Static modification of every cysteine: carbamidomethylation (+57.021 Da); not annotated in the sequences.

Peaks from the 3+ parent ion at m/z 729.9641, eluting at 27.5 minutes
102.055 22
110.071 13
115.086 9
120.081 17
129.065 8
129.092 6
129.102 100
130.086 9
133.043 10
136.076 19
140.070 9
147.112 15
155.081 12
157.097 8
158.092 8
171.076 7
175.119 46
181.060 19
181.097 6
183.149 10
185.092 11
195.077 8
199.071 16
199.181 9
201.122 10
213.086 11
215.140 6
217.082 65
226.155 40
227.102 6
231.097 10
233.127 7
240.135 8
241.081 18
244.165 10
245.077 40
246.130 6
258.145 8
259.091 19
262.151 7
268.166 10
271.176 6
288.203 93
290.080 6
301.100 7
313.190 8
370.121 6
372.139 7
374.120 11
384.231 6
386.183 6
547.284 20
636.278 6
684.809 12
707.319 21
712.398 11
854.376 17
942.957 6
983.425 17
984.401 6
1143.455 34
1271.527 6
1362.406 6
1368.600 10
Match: DEEEETSPKCEFCGSDLR
Confidence: 99%
Modifications: only the fixed ones; Elemental formula: C87H134N24O38S2; Calculated monoisotopic mass: 2186.8732 Da; Backbone bonds with an ion: 11 of 17; Stretches of unproven order: D1-E2, E4-S7, G14-D16
Assignments: y1 at 175.12, y2 at 288.20, y5 at 547.28, y6 at 707.32, y7 at 854.38, y8 at 983.43, y9 at 1143.46, y10²⁺ at 636.28, y11 at 1368.60, y11²⁺ at 684.81, b2 at 245.08, b3 at 374.12, y1-NH3 at 158.09, y2-NH3 at 271.18, a2 at 217.08, internal SP-CO at 157.10, internal SP at 185.09, internal ET-H2O at 213.09, internal PK at 226.16, internal ET at 231.10, internal EE-H2O at 241.08, internal EE at 259.09, internal CE at 290.08, internal SPK at 313.19, internal PKC at 386.18, imm. E at 102.06, imm. F at 120.08, imm. C(cam) at 133.04

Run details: Sample details: run type: standard. Fragmentation technique: HCD. Material: synthetic peptides.